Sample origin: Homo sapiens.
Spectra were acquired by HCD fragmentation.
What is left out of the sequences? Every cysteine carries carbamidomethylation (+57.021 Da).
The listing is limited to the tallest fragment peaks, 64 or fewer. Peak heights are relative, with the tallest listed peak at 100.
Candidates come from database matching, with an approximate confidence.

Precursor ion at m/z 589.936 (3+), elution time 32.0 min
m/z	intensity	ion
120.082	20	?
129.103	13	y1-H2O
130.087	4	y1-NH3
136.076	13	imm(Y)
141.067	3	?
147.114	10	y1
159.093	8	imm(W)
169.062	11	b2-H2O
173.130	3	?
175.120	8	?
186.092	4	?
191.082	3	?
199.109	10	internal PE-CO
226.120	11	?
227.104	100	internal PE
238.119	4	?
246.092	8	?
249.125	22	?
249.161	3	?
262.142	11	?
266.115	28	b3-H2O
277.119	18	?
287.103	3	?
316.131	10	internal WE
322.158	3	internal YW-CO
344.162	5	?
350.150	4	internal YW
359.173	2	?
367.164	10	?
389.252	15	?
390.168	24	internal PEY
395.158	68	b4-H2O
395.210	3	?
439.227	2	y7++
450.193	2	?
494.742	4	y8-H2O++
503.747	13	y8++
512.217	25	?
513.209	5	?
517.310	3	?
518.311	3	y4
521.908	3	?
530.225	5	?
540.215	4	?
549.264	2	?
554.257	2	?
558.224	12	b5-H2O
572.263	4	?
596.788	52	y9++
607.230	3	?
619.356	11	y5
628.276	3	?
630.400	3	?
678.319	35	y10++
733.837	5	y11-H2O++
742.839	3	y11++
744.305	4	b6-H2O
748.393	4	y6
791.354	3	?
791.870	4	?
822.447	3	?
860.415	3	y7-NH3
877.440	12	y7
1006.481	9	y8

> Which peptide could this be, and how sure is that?
EGPEYWEEETRNTK (firm)